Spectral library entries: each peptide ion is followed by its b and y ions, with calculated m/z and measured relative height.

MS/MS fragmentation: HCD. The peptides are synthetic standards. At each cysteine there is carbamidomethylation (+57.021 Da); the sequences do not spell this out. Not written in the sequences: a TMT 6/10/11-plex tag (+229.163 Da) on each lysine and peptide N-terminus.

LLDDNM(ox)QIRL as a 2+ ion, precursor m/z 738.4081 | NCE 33
288.203 <11> = y2
343.254 <51> = b1
401.287 <4> = y3
456.338 <24> = b2
529.346 <11> = y4
571.365 <84> = b3
672.861 <32> = b9²⁺
686.392 <100> = b4
790.424 <47> = y6
800.435 <20> = b5
905.451 <30> = y7
947.471 <8> = b6
1020.478 <9> = y8
1075.529 <7> = b7
1133.562 <18> = y9

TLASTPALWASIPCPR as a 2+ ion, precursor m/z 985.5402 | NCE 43
175.119 <30> = y1
272.172 <48> = y2
331.218 <100> = b1
444.302 <81> = b2
515.339 <70> = b3
529.255 <53> = y4
602.371 <50> = b4
642.339 <9> = y5
703.419 <51> = b5
729.371 <7> = y6
800.408 <9> = y7
871.509 <33> = b7
984.593 <29> = b8
986.488 <16> = y8
1267.662 <31> = y11
1455.741 <9> = y13
1526.778 <9> = y14
1639.862 <6> = y15

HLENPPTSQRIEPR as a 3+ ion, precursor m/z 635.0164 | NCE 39
175.119 <18> = y1
272.172 <100> = y2
305.182 <3> = b3²⁺
362.203 <12> = b4²⁺
367.229 <22> = b1
401.214 <1> = y3
410.729 <3> = b5²⁺
480.313 <8> = b2
514.298 <3> = y4
542.299 <1> = y9²⁺
590.825 <11> = y10²⁺
609.356 <13> = b3
647.847 <10> = y11²⁺
670.399 <2> = y5
695.375 <10> = b10²⁺
712.368 <5> = y12²⁺
723.399 <27> = b4
751.917 <3> = b11²⁺
768.910 <11> = y13²⁺
816.439 <32> = b12²⁺
864.965 <3> = b13²⁺

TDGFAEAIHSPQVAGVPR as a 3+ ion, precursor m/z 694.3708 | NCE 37
175.119 <9> = y1
272.172 <13> = y2
331.218 <4> = b1
371.240 <1> = y3
412.243 <5> = y8²⁺
428.262 <9> = y4
446.245 <16> = b2
455.759 <1> = y9²⁺
499.299 <15> = y5
503.266 <6> = b3
524.288 <9> = y10²⁺
586.301 <14> = b9²⁺
598.367 <13> = y6
629.817 <12> = b10²⁺
650.335 <24> = b4
678.343 <2> = b11²⁺
721.372 <27> = b5
726.426 <8> = y7
742.373 <3> = b12²⁺
791.907 <1> = b13²⁺
823.478 <100> = y8
850.414 <48> = b6
855.936 <2> = b15²⁺
905.470 <1> = b16²⁺
910.510 <52> = y9
921.452 <74> = b7
1034.536 <39> = b8
1047.569 <20> = y10
1160.653 <2> = y11
1171.594 <2> = b9
1231.691 <2> = y12
1258.627 <1> = b10

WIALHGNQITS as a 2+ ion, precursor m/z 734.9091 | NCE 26
207.098 <1> = y2
416.250 <2> = b1
425.760 <3> = b5²⁺
454.271 <3> = b6²⁺
511.293 <13> = b7²⁺
529.334 <3> = b2
575.322 <100> = b8²⁺
600.371 <7> = b3
619.305 <2> = y6
631.864 <76> = b9²⁺
682.388 <28> = b10²⁺
713.455 <18> = b4
756.363 <6> = y7
850.514 <14> = b5
869.448 <1> = y8
907.535 <4> = b6
940.485 <2> = y9
1021.578 <4> = b7
1053.569 <1> = y10
1149.637 <2> = b8

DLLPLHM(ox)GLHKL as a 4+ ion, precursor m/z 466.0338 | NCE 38
132.102 <1> = y1
313.713 <7> = y3²⁺
345.197 <55> = b1
360.878 <2> = y7³⁺
370.255 <1> = y4²⁺
398.766 <4> = y5²⁺
430.923 <2> = y9³⁺
458.281 <100> = b2
459.784 <7> = b6²⁺
472.283 <8> = y6²⁺
489.360 <32> = y2
533.302 <4> = b7²⁺
540.813 <18> = y7²⁺
561.813 <5> = b8²⁺
571.365 <77> = b3
597.355 <5> = y8²⁺
618.355 <1> = b9²⁺
626.419 <20> = y3
645.881 <7> = y9²⁺
668.418 <4> = b4
739.503 <3> = y4
781.502 <10> = b5
796.524 <17> = y5
943.560 <2> = y6

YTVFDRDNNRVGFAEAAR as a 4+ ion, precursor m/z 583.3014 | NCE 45
175.119 <100> = y1
246.156 <10> = y2
259.140 <2> = y5²⁺
317.193 <46> = y3
393.234 <56> = b1
446.236 <19> = y4
488.770 <3> = y9²⁺
492.587 <6> = y13³⁺
494.281 <75> = b2
504.258 <2> = b10³⁺
506.277 <4> = b6²⁺
517.273 <32> = y5
537.281 <3> = b11³⁺
545.791 <2> = y10²⁺
556.288 <3> = b12³⁺
563.790 <8> = b7²⁺
593.350 <32> = b3
602.813 <17> = y11²⁺
620.812 <5> = b8²⁺
628.990 <2> = b14³⁺
646.657 <1> = y17³⁺
660.326 <9> = y12²⁺
664.341 <15> = y6
672.004 <2> = b15³⁺
677.833 <9> = b9²⁺
721.363 <43> = y7
740.418 <5> = b4
820.431 <19> = y8
855.445 <12> = b5
969.482 <2> = y17²⁺

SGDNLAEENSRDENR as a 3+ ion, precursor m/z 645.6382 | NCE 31
175.119 <18> = y1
289.162 <51> = y2
317.202 <4> = b1
388.686 <4> = y6²⁺
418.204 <35> = y3
445.707 <28> = y7²⁺
489.251 <32> = b3
510.229 <47> = y8²⁺
533.231 <4> = y4
603.294 <33> = b4
701.842 <9> = b11²⁺
716.378 <18> = b5
723.832 <60> = y12²⁺
759.355 <88> = b12²⁺
787.415 <11> = b6
823.876 <100> = b13²⁺
880.898 <42> = b14²⁺
890.407 <46> = y7
916.457 <21> = b7
1045.500 <11> = b8

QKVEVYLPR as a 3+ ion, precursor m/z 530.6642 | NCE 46
175.119 <33> = y1
272.172 <24> = y2
358.229 <19> = b1
385.256 <6> = y3
407.781 <11> = b3²⁺
472.302 <100> = b4²⁺
521.837 <27> = b5²⁺
548.319 <8> = y4
603.368 <7> = b6²⁺
616.882 <2> = y8²⁺
647.388 <16> = y5
776.430 <8> = y6
875.499 <8> = y7
943.598 <7> = b4
1042.666 <2> = b5

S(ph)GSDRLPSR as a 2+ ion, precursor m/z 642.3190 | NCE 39
175.119 <100> = y1
262.151 <10> = y2
314.698 <25> = y5²⁺
359.204 <59> = y3
397.169 <13> = b1
444.238 <22> = y8²⁺
472.288 <88> = y4
628.389 <98> = y5
656.249 <20> = b4
887.469 <11> = y8

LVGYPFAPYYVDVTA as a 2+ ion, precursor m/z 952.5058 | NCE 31
191.103 <5> = y2
290.171 <1> = y3
343.254 <4> = b1
442.323 <6> = b2
499.344 <8> = b3
662.407 <40> = b4
759.460 <1> = b5
906.529 <24> = b6
927.446 <1> = y8
977.566 <100> = b7
1237.682 <14> = b9
1400.745 <4> = b10
1499.814 <1> = b11
1614.841 <2> = b12

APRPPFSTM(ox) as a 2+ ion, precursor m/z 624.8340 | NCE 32
166.053 <39> = y1
267.101 <21> = y2
301.207 <100> = b1
354.133 <8> = y3
448.271 <12> = b6²⁺
491.787 <21> = b7²⁺
542.311 <73> = b8²⁺
554.361 <45> = b3
695.307 <40> = y6
895.535 <11> = b6
948.461 <89> = y8
982.567 <13> = b7
1083.615 <10> = b8

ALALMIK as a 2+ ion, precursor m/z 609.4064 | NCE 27
301.207 <84> = b1
376.276 <62> = y1
414.291 <65> = b2
485.328 <69> = b3
489.360 <57> = y2
598.413 <100> = b4
620.400 <90> = y3
729.453 <51> = b5
733.484 <57> = y4
804.521 <60> = y5
842.537 <48> = b6
917.606 <55> = y6